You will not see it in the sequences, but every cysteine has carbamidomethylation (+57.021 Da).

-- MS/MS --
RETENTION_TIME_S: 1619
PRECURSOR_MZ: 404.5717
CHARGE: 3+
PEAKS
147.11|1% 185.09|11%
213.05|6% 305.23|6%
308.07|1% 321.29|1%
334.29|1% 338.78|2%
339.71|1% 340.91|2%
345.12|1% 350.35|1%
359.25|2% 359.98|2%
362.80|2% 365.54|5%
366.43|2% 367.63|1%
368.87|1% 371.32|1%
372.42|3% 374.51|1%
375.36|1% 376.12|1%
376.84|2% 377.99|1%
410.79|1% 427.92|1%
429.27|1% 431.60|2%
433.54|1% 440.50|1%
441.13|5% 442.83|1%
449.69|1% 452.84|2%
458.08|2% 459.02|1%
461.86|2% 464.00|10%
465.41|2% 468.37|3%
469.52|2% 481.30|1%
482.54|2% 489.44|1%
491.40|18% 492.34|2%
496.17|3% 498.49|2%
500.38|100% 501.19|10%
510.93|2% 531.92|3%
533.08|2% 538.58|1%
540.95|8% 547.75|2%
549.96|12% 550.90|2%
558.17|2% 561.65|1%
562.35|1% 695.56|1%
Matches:
* LARGPSLGEALK: weak
Interpreted peaks:
y(11)^2	549.96
b(2)	185.09
b(8)^2	376.84
y(5)-NH3	500.38
y(11)-H2O^2	540.95
y(5)-NH3 13C	501.19

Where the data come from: Taxon: Homo sapiens. Experimental condition: strain: endometrial stromal cells from menstrual blood; material: conditioned medium (secretome); treatment: sublethal H2O2 oxidative stress (senescent); time: 7 days after oxidative stress; medium: serum-free DMEM/F12, 16 h conditioning. The proteins had been digested by trypsin. Measured on LTQ Orbitrap Velos. The fragment scans are low resolution (about ±0.5 m/z).